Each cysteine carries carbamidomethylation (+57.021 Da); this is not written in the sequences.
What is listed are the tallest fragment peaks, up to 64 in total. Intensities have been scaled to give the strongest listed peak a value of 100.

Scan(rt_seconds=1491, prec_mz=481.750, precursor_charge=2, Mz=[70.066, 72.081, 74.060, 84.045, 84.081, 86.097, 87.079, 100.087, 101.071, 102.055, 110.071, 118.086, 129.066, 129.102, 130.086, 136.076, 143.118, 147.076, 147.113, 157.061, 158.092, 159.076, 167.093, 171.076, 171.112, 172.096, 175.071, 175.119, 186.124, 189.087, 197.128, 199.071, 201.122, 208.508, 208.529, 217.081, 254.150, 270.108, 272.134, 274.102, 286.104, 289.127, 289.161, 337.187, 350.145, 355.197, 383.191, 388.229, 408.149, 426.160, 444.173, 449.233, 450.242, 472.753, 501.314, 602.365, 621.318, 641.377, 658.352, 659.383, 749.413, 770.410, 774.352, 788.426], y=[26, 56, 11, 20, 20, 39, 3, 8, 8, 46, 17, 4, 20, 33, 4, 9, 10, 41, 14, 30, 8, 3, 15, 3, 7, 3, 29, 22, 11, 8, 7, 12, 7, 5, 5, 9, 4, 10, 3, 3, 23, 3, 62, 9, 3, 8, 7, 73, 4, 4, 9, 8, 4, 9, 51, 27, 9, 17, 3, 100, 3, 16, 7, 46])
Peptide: SSEGTIVGGR
Match confidence: almost certain, 99%
Modified residues: none
Theoretical neutral mass: 961.4829 Da
Share of listed intensity explained: 70%
Species: Amycolatopsis mediterranei
Measured neutral mass: 961.485 Da
Order not fixed by the main ion series: none
Assignments:
72.081 imm(V)
74.060 imm(T)
84.045 imm(E-H2O)
86.097 imm(L/I)
102.055 imm(E)
147.076 a2
157.061 b2-H2O
158.092 y1-NH3
159.076 internal GT
175.071 b2
175.119 y1
189.087 internal SE-CO
199.071 internal SE-H2O
217.081 internal SE
272.134 y3-NH3
274.102 internal SEG
286.104 b3-H2O
289.161 y3
388.229 y4
444.173 b5-H2O
501.314 y5
602.365 y6
641.377 y7-H2O
659.383 y7
770.410 y8-H2O
788.426 y8

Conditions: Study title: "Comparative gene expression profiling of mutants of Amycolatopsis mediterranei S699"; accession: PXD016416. The sample was sourced from Amycolatopsis mediterranei S699. Cells lysed in SDS/DTT buffer with heat-freeze cycles and bead beating, acetone/TCA precipitation, trypsin digestion (in-solution or in-gel), nanoLC C18 reversed-phase with data-dependent MS/MS on an Orbitrap. Sample conditions: material: cells. Digestion enzyme: trypsin. The instrument in this experiment was Q Exactive.